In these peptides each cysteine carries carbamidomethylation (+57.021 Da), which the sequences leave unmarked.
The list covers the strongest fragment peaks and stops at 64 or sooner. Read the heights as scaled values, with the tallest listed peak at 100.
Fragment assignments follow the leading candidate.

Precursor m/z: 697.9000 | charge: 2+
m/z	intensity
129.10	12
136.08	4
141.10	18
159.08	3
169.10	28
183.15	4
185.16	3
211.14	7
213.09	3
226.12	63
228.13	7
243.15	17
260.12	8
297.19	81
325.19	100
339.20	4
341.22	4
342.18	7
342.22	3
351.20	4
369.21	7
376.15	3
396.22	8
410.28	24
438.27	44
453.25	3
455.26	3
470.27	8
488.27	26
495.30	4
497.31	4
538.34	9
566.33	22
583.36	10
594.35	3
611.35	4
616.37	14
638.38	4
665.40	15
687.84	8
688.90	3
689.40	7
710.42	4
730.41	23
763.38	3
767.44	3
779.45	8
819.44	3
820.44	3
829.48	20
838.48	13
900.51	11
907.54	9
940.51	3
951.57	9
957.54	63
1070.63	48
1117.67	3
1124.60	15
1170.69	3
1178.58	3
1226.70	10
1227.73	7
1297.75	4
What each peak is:
- 488.27: y5
- 616.37: y6 +K
- 730.41: y7 +N
- 829.48: y8 +V
- 900.51: y9 +A
- 957.54: y10 +G
- 1070.63: y11 +L
- 1226.70: y13 +GV
- 1297.75: y14 +A
- 169.10: b2 +PA
- 226.12: b3 +G
- 325.19: b4 +V
- 438.27: b5 +L
- 495.30: b6 +G
- 566.33: b7 +A
- 665.40: b8 +V
- 779.45: b9 +N
- 907.54: b10 +K
- 1117.67: b12 +PL
- 638.38: b14++ +SA
- 260.12: y3-H2O
- 940.51: y10-NH3
- 470.27: y10-H2O++
- 594.35: b13-NH3++
- 141.10: a2
- 297.19: a4
- 410.28: a5
- 538.34: a7
- 688.90: parent-H2O++
- 159.08: internal SA
- 183.15: internal PL-CO
- 211.14: internal PL
- 228.13: internal AGV
- 243.15: internal NK
- 341.22: internal AGVL
- 342.18: internal GAVN
- 342.22: internal VNK
- 369.21: internal PLSA
Shortlist:
1) PAGVLGAVNKPLSAT 99%
Intensity explained: 83%; From protein: Sister chromatid cohesion protein PDS5 homolog A (PDS5A, Q29RF7); Protein positions: 1137-1151; Neutral mass: 1393.785 Da

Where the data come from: Sample: Homo sapiens. Fragmented using HCD.